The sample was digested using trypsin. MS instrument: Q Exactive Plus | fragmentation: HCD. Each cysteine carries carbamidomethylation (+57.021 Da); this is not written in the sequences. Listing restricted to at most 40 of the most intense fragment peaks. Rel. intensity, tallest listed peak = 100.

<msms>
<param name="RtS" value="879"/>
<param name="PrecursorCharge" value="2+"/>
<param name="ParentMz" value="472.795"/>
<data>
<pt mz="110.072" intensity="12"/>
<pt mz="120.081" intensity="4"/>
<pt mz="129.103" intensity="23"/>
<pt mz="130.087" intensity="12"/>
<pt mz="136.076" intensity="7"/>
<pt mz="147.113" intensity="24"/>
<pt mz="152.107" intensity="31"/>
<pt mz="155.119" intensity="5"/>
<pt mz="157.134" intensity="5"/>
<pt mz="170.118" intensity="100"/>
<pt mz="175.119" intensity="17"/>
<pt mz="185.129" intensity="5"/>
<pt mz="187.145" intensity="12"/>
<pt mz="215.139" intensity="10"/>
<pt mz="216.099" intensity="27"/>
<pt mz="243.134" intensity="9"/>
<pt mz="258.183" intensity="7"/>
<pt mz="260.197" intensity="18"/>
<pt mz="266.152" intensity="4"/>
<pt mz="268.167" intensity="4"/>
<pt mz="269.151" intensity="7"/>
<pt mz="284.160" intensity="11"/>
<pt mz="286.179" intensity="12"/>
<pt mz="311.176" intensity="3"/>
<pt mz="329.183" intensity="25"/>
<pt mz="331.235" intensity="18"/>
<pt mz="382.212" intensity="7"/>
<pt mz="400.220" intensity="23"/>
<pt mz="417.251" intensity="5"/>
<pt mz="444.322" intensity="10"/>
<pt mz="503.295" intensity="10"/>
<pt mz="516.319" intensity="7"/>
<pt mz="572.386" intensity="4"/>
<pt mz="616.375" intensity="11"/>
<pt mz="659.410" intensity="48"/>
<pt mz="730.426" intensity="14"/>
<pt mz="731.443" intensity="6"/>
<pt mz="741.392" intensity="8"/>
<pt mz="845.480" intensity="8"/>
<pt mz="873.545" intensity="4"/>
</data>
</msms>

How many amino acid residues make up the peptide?
The peptide is 8 residues long.

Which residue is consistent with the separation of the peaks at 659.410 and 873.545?
gap=214.135; residue=lysine (K) with hydroxyisobutyrylation; residue mass=214.132

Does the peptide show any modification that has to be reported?
Yes, the following: hydroxyisobutyrylation on K2.

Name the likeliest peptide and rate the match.
AK[+86.0368]SQIALK (90%)

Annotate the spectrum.
147.113 y1 +K; 260.197 y2 +L; 331.235 y3 +A; 444.322 y4 +I; 572.386 y5 +Q; 659.410 y6 +S; 873.545 y7 +K[+86.0368]; 286.179 b2 +AK[+86.0368]; 129.103 y1-H2O; 130.087 y1-NH3; 268.167 b2-H2O; 269.151 b2-NH3; 258.183 a2; 329.183 internal SQI; 400.220 internal SQIA

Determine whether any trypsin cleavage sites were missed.
The peptide contains none.

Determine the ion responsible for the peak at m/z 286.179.
The identity of the m/z 286.179 peak is b2: the first 2 residues (AK), charge 1+.

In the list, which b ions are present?
b2.

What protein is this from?
Malate dehydrogenase, cytoplasmic (Mdh1, P14152), residues 163 to 170.